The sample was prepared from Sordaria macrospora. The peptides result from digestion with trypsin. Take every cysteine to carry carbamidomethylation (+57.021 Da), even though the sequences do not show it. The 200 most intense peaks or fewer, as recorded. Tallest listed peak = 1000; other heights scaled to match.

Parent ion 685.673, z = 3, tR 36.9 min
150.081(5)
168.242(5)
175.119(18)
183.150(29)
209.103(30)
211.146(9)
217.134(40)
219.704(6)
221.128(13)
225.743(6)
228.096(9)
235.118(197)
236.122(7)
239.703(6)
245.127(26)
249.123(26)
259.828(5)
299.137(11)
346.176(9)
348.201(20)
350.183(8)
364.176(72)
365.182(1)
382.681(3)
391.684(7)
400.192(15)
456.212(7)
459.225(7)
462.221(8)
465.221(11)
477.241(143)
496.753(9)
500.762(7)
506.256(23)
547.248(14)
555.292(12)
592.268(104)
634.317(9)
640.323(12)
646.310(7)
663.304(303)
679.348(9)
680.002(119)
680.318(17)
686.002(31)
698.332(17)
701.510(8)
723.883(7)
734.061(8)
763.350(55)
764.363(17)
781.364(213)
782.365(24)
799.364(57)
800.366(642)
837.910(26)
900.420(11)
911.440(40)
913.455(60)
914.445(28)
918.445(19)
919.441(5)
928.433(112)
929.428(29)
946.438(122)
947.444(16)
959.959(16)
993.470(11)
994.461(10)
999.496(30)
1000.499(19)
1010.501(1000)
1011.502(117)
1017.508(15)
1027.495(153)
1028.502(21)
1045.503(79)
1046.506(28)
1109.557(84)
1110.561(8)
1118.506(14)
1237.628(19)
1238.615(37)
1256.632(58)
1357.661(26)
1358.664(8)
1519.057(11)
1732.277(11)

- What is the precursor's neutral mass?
  Neutral mass: 2053.997 Da; formula: (m/z − 1.00728) × 3.

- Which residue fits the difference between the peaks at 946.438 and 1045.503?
  Observed difference: 99.065. Matching residue: valine (V). Residue mass: 99.068.

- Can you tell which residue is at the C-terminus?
  Arginine, i.e. R.

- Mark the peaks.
  175.119 y(1) | 183.150 int PL-CO | 209.103 int HA | 211.146 int PL | 221.128 int FT-CO | 235.118 b(2) | 236.122 b(2) 13C | 245.127 y(2)-NH3 | 249.123 int FT | 346.176 int PFT | 348.201 int PLH | 364.176 b(3)-H2O | 365.182 b(3)-H2O 13C | 391.684 y(7)-H2O^2 | 400.192 b(7)^2 | 459.225 y(4)-H2O | 465.221 b(4)-H2O | 477.241 y(4) | 496.753 y(9)-H2O^2 | 555.292 y(10)^2 | 592.268 y(5) | 663.304 y(6) | 679.348 y(12)^2 | 680.002 parent-NH3^3 | 680.318 b(6)-H2O | 698.332 b(6) | 781.364 b(7)-H2O | 782.365 b(7)-H2O 13C | 799.364 b(7) | 800.366 y(7) | 913.455 y(8) | 918.445 a(8) | 919.441 a(8) 13C | 928.433 b(8)-H2O | 929.428 b(8)-H2O 13C | 946.438 b(8) | 947.444 b(8) 13C | 993.470 y(9)-NH3 | 1010.501 y(9) | 1011.502 y(9) 13C | 1017.508 a(9) | 1027.495 b(9)-H2O | 1028.502 b(9)-H2O 13C | 1045.503 b(9) | 1046.506 b(9) 13C | 1109.557 y(10) | 1110.561 y(10) 13C | 1237.628 b(11)-H2O | 1238.615 b(11)-NH3 | 1256.632 y(11) | 1357.661 y(12) | 1358.664 y(12) 13C

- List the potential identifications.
  HPFTSQTFVPLHADSQSR
ID confidence: high

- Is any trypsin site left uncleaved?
  No missed sites.

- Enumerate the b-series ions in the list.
  b2, b6, b7, b8 and b9.

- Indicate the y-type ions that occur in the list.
  y1, y4, y5, y6, y7, y8, y9, y10, y11 and y12.

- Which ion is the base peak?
  Assignment for m/z 1010.501: y(9), i.e. the last 9 residues (PLHADSQSR), charge 1+.